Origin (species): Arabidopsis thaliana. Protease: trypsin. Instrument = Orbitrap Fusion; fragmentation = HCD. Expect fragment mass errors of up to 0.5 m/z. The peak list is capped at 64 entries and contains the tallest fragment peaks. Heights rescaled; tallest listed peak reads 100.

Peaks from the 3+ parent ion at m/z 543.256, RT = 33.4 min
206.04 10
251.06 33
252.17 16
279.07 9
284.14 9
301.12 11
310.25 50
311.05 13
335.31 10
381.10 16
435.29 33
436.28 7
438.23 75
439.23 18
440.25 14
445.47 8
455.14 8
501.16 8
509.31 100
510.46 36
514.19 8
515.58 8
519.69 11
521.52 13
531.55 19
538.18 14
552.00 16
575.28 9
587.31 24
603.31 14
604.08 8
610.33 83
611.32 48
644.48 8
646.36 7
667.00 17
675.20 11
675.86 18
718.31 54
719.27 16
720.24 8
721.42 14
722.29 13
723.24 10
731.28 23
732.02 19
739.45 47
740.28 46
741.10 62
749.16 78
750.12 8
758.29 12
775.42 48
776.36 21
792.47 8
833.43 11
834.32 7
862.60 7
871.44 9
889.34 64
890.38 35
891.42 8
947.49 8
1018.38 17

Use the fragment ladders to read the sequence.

The precursor at m/z 543.256, charge 3+, has a neutral mass of 1626.746 Da.

Reading the y ions from the C-terminus, with water plus a proton (19.018) as the start:
y2 310.25: +291.23 = a gap consistent with K/Q + Y
y3 381.10: +70.85 = A
y4 438.23: +57.13 = G
y5 509.31: +71.08 = A
y6 610.33: +101.02 = T
y7 739.45: +129.12 = E
Gap from the last y ion to MH+: 888.30 = unidentified residues

Beginning at a proton (1.007), read the b ions from the N-terminus:
b2 279.07: +278.06 = a gap consistent with D + Y, or F + M, or M + M(+15.99)
b3 435.29: +156.22 = R
b5 603.31: +168.02 = a gap consistent with A + P
b6 718.31: +115.00 = D
b7 775.42: +57.11 = G
b8 889.34: +113.92 = N
b9 1018.38: +129.04 = E

Result: (278.06 Da)R(168.02 Da)DGNETAGA(291.23 Da), incomplete where a mass is shown.

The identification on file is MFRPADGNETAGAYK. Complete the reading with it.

The gap of 278.06 is MF, calculated 278.109.
The gap of 168.02 is PA, calculated 168.090.
The gap of 291.23 is YK, calculated 291.158.
Total: 1626.746 Da calculated, 1626.746 Da from the precursor.

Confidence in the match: 0.99
What each peak is: 310.25 = y2; 381.10 = y3; 438.23 = y4; 509.31 = y5; 610.33 = y6; 739.45 = y7; 675.20 = y13^2; 749.16 = y14^2; 279.07 = b2; 435.29 = b3; 603.31 = b5; 718.31 = b6; 775.42 = b7; 889.34 = b8; 445.47 = b8^2; 1018.38 = b9; 741.10 = b14^2; 514.19 = b4-18; 871.44 = b8-18; 251.06 = a2; 439.23 = y4 M+1; 510.46 = y5 M+1; 719.27 = b6 M+1; 776.36 = b7 M+1; 890.38 = b8 M+1